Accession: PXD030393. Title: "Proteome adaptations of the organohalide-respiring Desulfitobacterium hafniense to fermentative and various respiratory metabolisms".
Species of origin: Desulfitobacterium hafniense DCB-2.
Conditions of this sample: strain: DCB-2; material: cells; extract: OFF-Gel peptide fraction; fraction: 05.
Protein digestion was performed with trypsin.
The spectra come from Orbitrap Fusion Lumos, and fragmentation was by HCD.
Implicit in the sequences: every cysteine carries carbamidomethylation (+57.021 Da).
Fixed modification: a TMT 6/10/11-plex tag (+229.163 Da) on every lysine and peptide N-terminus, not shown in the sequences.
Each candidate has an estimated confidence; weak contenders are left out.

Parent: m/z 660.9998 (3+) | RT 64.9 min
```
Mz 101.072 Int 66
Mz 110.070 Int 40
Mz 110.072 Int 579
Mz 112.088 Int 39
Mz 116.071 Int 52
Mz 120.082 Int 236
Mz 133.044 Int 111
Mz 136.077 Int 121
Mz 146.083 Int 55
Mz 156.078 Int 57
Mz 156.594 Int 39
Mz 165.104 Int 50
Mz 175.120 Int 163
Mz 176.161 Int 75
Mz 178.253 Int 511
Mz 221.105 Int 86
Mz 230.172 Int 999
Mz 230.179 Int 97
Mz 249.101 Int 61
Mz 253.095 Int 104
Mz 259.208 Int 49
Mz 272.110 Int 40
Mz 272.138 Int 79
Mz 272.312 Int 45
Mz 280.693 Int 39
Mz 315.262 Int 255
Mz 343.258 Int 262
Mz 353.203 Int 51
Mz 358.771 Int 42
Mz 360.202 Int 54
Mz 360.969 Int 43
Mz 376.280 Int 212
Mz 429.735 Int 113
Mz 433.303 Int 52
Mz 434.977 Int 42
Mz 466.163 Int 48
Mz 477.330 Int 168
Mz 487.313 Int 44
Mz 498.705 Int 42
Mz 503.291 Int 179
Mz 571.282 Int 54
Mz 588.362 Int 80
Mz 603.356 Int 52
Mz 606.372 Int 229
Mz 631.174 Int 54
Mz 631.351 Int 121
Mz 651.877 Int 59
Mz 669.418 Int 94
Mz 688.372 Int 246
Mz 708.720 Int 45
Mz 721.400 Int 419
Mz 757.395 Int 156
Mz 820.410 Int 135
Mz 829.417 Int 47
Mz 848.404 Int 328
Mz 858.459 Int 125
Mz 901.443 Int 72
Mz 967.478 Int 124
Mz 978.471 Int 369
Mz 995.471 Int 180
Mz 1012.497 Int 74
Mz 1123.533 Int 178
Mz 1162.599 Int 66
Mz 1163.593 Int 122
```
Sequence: LCQGCFQHDETK
Confidence: 0.99
Other candidates: n/a
Modified residues: only the fixed ones; Molecular formula: C78[13C]8H135N21[15N]2O26S2; Share of listed intensity explained: 62%; Backbone bonds with an ion: 11 of 11; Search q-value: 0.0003; Organism: Desulfitobacterium hafniense; Observed mass: 1979.978 Da
Explained peaks: immonium Q at 101.072; immonium H at 110.072; immonium F at 120.082; immonium C(cam) at 133.044; whole tag at 230.172; int. HD at 253.095; a1 at 315.262; b1 at 343.258; y1 at 376.280; y5^2+ at 429.735; y2 at 477.330; b2 at 503.291; y3-H2O at 588.362; a3 at 603.356; y3 at 606.372; b3 at 631.351; b4 at 688.372; y4 at 721.400; a5 at 820.410; b5 at 848.404; y5 at 858.459; a6 at 967.478; b6 at 995.471; b7 at 1123.533